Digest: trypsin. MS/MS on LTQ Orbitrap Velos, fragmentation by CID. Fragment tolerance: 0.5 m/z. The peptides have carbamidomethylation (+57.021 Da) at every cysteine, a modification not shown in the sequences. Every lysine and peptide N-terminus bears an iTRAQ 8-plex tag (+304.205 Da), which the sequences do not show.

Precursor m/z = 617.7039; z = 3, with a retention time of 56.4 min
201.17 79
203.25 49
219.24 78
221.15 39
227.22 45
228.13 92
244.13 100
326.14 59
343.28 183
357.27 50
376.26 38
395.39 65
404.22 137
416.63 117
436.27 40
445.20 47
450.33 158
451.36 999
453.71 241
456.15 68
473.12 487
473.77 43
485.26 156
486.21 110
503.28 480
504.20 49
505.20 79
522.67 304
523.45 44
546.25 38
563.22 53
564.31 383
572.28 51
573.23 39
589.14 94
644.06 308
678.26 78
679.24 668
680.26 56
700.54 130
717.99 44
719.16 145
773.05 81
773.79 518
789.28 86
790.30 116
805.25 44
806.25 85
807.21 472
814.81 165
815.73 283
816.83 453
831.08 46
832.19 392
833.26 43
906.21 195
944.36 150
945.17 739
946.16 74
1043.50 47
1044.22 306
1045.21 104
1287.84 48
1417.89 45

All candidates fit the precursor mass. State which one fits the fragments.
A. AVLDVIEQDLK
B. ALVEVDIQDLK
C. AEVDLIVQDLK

C, namely AEVDLIVQDLK.

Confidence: 99%
Identified fragments:
451.36 → y1 +K
564.31 → y2 +L
679.24 → y3 +D
807.21 → y4 +Q
404.22 → y4^2+
906.21 → y5 +V
453.71 → y5^2+
505.20 → b2 +AE
719.16 → b4 +VD
832.19 → b5 +L
416.63 → b5^2+
945.17 → b6 +I
473.12 → b6^2+
1044.22 → b7 +V
522.67 → b7^2+
644.06 → b9^2+ +QD
700.54 → b10^2+ +L
546.25 → y2-H2O
789.28 → y4-H2O
790.30 → y4-NH3
680.26 → y3 isotope
833.26 → b5 isotope
946.16 → b6 isotope
1045.21 → b7 isotope